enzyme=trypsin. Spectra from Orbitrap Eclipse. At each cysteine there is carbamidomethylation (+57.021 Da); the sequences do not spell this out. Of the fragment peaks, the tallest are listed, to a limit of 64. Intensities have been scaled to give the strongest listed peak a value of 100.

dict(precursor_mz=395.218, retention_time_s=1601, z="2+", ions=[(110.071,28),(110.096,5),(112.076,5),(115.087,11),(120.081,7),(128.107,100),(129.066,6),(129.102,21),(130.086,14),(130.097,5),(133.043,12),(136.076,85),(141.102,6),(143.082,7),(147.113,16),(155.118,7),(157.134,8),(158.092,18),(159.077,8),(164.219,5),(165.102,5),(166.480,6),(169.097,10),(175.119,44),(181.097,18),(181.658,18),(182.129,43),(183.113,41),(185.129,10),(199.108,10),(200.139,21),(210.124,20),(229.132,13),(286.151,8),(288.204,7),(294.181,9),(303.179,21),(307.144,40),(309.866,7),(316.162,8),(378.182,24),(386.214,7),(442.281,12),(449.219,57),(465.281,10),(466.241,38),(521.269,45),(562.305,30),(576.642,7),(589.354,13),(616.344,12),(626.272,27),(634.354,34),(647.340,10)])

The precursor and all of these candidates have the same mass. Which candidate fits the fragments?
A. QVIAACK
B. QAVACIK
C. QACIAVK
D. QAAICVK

Answer A: QVIAACK. Count the b and y ions that match: 5 for A, 1 for B, 1 for C and 1 for D.

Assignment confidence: secure, 99%
Fragment assignments: 147.113 y1 +K, 307.144 y2 +C, 378.182 y3 +A, 449.219 y4 +A, 562.305 y5 +I, 129.102 y1-H2O, 130.086 y1-NH3, 210.124 b2-H2O, 465.281 b5-H2O, 200.139 a2, 386.214 precursor-H2O 2+, 133.043 immonium C(cam)